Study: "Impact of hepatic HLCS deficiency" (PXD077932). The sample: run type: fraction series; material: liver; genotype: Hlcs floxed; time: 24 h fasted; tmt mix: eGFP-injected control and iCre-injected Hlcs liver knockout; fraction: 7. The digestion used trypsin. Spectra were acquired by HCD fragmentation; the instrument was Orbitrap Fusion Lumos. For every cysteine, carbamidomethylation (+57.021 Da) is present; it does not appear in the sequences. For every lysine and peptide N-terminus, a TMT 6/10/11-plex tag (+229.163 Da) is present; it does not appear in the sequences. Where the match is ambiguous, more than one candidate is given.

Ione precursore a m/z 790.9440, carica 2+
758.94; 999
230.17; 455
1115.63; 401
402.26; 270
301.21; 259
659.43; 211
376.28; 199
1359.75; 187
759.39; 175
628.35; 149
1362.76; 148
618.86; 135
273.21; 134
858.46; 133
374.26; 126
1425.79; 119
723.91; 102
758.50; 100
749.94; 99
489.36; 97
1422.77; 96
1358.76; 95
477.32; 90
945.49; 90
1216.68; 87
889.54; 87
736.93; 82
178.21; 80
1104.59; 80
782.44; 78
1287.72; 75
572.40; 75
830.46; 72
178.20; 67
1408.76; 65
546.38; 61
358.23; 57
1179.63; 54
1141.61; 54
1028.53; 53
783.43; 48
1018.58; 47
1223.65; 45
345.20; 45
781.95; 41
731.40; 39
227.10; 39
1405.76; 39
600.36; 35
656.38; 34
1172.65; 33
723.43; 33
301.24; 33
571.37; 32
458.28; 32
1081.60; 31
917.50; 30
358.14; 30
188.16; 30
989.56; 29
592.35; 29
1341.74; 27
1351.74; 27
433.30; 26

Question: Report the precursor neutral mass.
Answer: 1579.873 Da, which is the difference m/z − 1.00728 multiplied by 2.

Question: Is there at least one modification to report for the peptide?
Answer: Yes. Modification entry: oxidation on M8.

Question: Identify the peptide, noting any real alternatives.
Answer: ATPEMVSM(+15.99)LK
Certainty: 99%

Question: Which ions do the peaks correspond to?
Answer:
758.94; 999 [parent-CH4SO 2+]
230.17; 455 [tag ion]
1115.63; 401 [y8-CH4SO]
402.26; 270 [b2]
301.21; 259 [b1]
659.43; 211 [y4-CH4SO]
376.28; 199 [y1]
1359.75; 187 [unassigned]
759.39; 175 [b5]
628.35; 149 [b4]
1362.76; 148 [unassigned]
618.86; 135 [unassigned]
273.21; 134 [a1]
858.46; 133 [b6]
374.26; 126 [a2]
1425.79; 119 [unassigned]
723.91; 102 [unassigned]
758.50; 100 [y5-CH4SO]
749.94; 99 [unassigned]
489.36; 97 [y2]
1422.77; 96 [unassigned]
1358.76; 95 [unassigned]
477.32; 90 [unassigned]
945.49; 90 [b7]
1216.68; 87 [y9-CH4SO]
889.54; 87 [y6-CH4SO]
736.93; 82 [unassigned]
178.21; 80 [unassigned]
1104.59; 80 [unassigned]
782.44; 78 [unassigned]
1287.72; 75 [unassigned]
572.40; 75 [y3-CH4SO]
830.46; 72 [a6]
178.20; 67 [unassigned]
1408.76; 65 [unassigned]
546.38; 61 [unassigned]
358.23; 57 [unassigned]
1179.63; 54 [y8]
1141.61; 54 [b9-CH4SO]
1028.53; 53 [b8-CH4SO]
783.43; 48 [unassigned]
1018.58; 47 [y7-CH4SO]
1223.65; 45 [unassigned]
345.20; 45 [unassigned]
781.95; 41 [unassigned]
731.40; 39 [a5]
227.10; 39 [unassigned]
1405.76; 39 [unassigned]
600.36; 35 [a4]
656.38; 34 [unassigned]
1172.65; 33 [unassigned]
723.43; 33 [y4]
301.24; 33 [unassigned]
571.37; 32 [unassigned]
458.28; 32 [unassigned]
1081.60; 31 [unassigned]
917.50; 30 [a7]
358.14; 30 [internal PEM]
188.16; 30 [unassigned]
989.56; 29 [unassigned]
592.35; 29 [unassigned]
1341.74; 27 [unassigned]
1351.74; 27 [unassigned]
433.30; 26 [unassigned]
Probably mixed in: DLLFRDDTK, 2+, precursor 790.96. Ions: b2 458.28, y2 477.32, b3 571.37, y3 592.35, b6 989.56, b7 1104.59